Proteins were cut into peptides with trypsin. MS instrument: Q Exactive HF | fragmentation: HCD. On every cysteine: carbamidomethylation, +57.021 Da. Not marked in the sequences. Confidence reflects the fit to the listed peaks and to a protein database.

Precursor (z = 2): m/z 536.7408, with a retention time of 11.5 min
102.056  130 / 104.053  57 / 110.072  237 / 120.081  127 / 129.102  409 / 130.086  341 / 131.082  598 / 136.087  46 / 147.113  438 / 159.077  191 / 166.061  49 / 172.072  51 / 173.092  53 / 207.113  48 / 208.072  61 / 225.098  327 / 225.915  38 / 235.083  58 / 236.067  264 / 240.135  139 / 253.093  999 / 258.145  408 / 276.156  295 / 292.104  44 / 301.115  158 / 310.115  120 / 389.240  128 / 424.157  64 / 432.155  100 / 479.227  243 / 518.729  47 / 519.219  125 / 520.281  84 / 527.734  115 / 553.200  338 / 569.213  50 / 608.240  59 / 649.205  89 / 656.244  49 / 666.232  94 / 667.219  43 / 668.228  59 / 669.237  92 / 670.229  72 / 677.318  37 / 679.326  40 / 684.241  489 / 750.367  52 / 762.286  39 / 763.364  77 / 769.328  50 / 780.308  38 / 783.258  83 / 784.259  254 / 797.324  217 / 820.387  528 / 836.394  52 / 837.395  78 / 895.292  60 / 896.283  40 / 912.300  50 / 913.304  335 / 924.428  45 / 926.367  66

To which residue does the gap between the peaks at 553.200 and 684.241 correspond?
Subtraction gives 131.041, which matches the residue mass of methionine (M) (131.040).

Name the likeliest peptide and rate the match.
DHGNEMIEK (very strong)

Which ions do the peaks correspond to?
102.056 -> Imm-E; 104.053 -> Imm-M; 110.072 -> Imm-H; 129.102 -> y1-H2O; 130.086 -> y1-NH3; 147.113 -> y1; 172.072 -> int. GN; 225.098 -> a2; 235.083 -> b2-H2O; 253.093 -> b2; 258.145 -> y2-H2O; 276.156 -> y2; 292.104 -> b3-H2O; 301.115 -> int. GNE; 310.115 -> b3; 389.240 -> y3; 424.157 -> b4; 432.155 -> int. GNEM; 479.227 -> y8^2; 520.281 -> y4; 527.734 -> precursor-H2O^2; 553.200 -> b5; 656.244 -> a6; 666.232 -> b6-H2O; 667.219 -> b6-NH3; 684.241 -> b6; 763.364 -> y6; 769.328 -> a7; 797.324 -> b7; 820.387 -> y7; 926.367 -> b8

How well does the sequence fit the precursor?
The calculated m/z equals 536.7400; accordingly, the error equals +1.4 ppm.

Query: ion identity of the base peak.
The identity of the m/z 253.093 peak is b2: the first 2 residues (DH), charge 1+.